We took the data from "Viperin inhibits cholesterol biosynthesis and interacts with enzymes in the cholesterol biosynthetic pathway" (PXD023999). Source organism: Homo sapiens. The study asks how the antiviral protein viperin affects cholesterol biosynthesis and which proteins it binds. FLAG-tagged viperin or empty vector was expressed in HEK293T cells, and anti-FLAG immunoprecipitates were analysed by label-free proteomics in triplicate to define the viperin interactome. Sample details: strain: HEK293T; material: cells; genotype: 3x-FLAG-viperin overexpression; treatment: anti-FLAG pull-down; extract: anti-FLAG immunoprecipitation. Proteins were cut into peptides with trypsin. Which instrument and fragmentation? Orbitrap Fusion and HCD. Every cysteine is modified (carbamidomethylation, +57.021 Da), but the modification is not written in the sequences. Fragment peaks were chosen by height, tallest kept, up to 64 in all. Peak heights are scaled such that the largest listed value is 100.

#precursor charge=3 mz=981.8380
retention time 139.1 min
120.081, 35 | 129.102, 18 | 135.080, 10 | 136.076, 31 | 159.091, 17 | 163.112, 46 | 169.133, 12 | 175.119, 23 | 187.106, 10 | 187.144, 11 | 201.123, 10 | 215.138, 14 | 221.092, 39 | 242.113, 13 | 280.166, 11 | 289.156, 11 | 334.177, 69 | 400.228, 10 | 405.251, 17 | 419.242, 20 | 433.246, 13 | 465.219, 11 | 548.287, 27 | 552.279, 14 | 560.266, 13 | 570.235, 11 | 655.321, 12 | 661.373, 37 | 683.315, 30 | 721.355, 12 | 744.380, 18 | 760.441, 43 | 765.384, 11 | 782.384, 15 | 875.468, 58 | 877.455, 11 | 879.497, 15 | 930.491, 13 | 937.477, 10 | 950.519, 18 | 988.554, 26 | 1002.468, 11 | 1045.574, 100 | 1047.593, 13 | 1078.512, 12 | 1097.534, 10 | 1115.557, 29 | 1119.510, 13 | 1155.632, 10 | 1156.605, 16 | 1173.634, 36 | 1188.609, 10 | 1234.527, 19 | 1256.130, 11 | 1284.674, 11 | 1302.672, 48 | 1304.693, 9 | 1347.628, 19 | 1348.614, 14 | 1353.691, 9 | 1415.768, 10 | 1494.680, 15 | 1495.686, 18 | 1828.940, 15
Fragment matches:
| m/z | ion |
|---|---|
| 136.076 | imm(Y) |
| 175.119 | y1 |
| 187.144 | internal TL-CO |
| 215.138 | internal TL |
| 221.092 | b2 |
| 334.177 | b3 |
| 405.251 | a4 |
| 419.242 | y3 |
| 433.246 | b4 |
| 548.287 | y4 |
| 661.373 | y5 |
| 760.441 | y6 |
| 875.468 | y7 |
| 988.554 | y8 |
| 1002.468 | b9 |
| 1045.574 | y9 |
| 1115.557 | b10 |
| 1155.632 | y10-H2O |
| 1156.605 | y10-NH3 |
| 1173.634 | y10 |
| 1256.130 | y22²⁺ |
| 1284.674 | y11-H2O |
| 1302.672 | y11 |
| 1353.691 | y24-NH3²⁺ |
| 1415.768 | y12 |
| 1828.940 | y16 |
Candidates: {"YGLVMTEAHLPSQTLEQGLDVLEIMR": "99%"}
Modified residues: none; Monoisotopic mass: 2942.4882 Da; Precursor mass error: +1.4 ppm; Backbone bonds with an ion: 16 of 25; From protein: WASH complex subunit 4 (WASHC4, Q2M389); Protein positions: 762-787; Protein's organism: Homo sapiens; Observed mass: 2942.492 Da